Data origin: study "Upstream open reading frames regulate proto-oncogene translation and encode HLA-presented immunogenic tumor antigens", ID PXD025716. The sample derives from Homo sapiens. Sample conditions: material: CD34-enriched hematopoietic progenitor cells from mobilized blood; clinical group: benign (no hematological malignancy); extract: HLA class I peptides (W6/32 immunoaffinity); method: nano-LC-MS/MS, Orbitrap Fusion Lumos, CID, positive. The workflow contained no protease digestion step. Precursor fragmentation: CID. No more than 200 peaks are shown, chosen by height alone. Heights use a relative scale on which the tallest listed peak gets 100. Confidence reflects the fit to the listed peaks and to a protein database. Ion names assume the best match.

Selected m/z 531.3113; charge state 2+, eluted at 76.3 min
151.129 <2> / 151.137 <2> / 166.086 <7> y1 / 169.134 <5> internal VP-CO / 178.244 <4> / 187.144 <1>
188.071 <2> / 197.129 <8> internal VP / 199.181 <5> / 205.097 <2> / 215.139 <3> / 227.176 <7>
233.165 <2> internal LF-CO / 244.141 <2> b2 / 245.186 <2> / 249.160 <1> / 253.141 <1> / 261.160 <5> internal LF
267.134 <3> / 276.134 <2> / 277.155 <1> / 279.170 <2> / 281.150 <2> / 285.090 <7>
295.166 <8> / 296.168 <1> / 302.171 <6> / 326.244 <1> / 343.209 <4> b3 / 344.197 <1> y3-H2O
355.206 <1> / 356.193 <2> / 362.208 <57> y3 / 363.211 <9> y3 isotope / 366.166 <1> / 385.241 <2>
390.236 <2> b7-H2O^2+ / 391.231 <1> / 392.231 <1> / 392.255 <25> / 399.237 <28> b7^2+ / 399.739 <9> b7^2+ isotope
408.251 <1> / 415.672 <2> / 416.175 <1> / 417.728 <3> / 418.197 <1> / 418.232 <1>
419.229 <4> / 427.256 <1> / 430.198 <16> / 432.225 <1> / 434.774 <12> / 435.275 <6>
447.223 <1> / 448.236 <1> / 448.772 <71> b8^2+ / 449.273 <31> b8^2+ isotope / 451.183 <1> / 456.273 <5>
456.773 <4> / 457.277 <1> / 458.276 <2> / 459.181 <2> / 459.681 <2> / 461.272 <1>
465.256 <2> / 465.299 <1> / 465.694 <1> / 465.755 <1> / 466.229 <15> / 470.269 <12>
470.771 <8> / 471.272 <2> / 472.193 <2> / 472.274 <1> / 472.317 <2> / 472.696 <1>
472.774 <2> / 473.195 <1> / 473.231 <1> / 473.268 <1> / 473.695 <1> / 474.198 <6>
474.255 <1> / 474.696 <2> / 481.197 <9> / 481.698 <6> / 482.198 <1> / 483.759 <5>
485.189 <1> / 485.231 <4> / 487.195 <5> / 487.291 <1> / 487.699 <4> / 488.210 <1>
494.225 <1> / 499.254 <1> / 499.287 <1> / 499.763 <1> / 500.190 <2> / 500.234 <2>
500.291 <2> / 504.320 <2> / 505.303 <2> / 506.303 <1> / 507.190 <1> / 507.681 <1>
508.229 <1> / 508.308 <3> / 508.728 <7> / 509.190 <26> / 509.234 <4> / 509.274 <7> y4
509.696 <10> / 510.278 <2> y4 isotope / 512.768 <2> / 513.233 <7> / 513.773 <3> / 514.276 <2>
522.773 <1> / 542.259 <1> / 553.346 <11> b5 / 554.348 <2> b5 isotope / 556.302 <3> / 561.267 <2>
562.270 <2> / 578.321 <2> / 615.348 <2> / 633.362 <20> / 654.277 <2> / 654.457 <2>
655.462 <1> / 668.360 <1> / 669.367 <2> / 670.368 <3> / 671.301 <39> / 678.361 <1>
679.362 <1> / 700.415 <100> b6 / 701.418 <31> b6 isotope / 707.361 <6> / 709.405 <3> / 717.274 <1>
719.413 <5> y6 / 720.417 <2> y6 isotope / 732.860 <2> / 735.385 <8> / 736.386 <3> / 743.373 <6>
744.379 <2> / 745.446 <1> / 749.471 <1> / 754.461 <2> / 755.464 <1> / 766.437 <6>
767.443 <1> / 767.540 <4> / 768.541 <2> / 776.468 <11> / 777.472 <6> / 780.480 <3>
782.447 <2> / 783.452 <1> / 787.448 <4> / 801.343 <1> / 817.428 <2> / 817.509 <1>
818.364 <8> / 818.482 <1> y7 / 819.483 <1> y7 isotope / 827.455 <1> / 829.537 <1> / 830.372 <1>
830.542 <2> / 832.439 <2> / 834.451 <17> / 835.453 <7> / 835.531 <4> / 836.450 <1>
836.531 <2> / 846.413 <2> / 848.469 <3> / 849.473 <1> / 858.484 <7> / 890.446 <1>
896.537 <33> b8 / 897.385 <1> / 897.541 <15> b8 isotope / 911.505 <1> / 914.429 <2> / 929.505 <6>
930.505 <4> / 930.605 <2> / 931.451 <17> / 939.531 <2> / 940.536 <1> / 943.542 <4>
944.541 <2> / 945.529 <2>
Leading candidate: SRVPLFPVF
Estimated confidence: 0.99
Modified residues: none
Calculated mass: 1060.6070 Da
Precursor error: +1.0 ppm
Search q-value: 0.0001
Stretches of unproven order: S1-R2, P4-L5